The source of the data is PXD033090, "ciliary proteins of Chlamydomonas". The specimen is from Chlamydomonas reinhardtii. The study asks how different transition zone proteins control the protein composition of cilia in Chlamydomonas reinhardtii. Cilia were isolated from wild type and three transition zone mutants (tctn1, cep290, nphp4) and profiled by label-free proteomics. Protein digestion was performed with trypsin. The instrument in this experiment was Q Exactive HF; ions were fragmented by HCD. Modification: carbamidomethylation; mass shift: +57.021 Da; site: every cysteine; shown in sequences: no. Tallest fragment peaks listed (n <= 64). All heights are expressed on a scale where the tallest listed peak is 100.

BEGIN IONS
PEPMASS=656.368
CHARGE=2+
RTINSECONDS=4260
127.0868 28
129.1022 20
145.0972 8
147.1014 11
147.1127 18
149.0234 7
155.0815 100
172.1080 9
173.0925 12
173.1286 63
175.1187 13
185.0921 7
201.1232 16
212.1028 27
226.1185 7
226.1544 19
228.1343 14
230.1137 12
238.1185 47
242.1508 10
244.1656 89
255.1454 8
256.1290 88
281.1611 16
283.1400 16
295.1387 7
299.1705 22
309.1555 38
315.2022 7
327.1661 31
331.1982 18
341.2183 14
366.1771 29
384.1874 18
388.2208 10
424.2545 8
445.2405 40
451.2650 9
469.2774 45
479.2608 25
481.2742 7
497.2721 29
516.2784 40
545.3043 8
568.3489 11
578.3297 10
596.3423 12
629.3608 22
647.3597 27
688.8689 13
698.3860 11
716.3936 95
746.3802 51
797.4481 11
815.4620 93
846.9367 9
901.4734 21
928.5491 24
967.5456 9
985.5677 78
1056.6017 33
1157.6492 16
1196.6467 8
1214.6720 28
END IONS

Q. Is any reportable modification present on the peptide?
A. No modifications to list.

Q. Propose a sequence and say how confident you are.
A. {"PGTAGLVSLAGGSPK": "99%"}

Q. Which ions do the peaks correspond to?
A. 147.1127 (y(1)), 244.1656 (y(2)), 331.1982 (y(3)), 388.2208 (y(4)), 445.2405 (y(5)), 516.2784 (y(6)), 629.3608 (y(7)), 716.3936 (y(8)), 815.4620 (y(9)), 928.5491 (y(10)), 985.5677 (y(11)), 1056.6017 (y(12)), 1157.6492 (y(13)), 1214.6720 (y(14)), 155.0815 (b(2)), 256.1290 (b(3)), 327.1661 (b(4)), 384.1874 (b(5)), 497.2721 (b(6)), 596.3423 (b(7)), 129.1022 (y(1)-H2O), 226.1544 (y(2)-H2O), 698.3860 (y(8)-H2O), 797.4481 (y(9)-H2O), 238.1185 (b(3)-H2O), 309.1555 (b(4)-H2O), 366.1771 (b(5)-H2O), 479.2608 (b(6)-H2O), 578.3297 (b(7)-H2O), 127.0868 (a(2)), 228.1343 (a(3)), 299.1705 (a(4)), 469.2774 (a(6)), 568.3489 (a(7)), 647.3597 (parent-H2O++), 145.0972 (int. TA-CO), 173.0925 (int. TA), 173.1286 (int. SL-CO), 185.0921 (int. SP), 201.1232 (int. SL), 212.1028 (int. GTA-H2O), 230.1137 (int. GTA), 242.1508 (int. AGL), 341.2183 (int. AGLV)

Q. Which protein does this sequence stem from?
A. Kinesin motor domain-containing protein (CHLRE_12g546100v5, A0A2K3D6I6), residues 1012 to 1026.

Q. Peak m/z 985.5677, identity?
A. The peak at m/z 985.5677 belongs to y(11), i.e. the last 11 residues (GLVSLAGGSPK), charge 1+.

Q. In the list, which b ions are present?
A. b2, b3, b4, b5, b6 and b7.

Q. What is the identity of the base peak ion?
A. The peak at m/z 155.0815 comes from b(2), that is, the first 2 residues (PG), charge 1+.